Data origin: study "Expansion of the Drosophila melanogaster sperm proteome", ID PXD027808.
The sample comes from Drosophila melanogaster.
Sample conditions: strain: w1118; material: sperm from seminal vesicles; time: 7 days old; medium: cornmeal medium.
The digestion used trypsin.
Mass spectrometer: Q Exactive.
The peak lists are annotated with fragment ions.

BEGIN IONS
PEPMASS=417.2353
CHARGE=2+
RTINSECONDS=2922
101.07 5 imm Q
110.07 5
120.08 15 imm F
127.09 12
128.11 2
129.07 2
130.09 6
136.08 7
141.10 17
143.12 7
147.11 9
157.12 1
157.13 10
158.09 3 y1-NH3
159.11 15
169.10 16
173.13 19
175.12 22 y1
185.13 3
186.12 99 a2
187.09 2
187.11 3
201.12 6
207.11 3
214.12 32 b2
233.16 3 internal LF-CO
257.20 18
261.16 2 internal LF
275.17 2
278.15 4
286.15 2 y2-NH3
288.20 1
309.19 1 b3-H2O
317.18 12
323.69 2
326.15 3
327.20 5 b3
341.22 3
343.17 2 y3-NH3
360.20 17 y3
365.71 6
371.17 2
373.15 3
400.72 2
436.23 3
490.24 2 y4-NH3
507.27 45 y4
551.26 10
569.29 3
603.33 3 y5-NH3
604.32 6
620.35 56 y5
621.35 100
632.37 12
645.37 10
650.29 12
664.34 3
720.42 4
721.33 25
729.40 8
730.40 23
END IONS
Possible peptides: {"NVLFGQR": "95%"}
Modified residues: none; Error: +0.6 ppm; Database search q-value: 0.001; Source protein: Caldesmon-related protein (Crtp, Q9U484); Protein positions: 413-419; Neutral mass: 832.456 Da; Stretches of unproven order: N1-V2, G5-Q6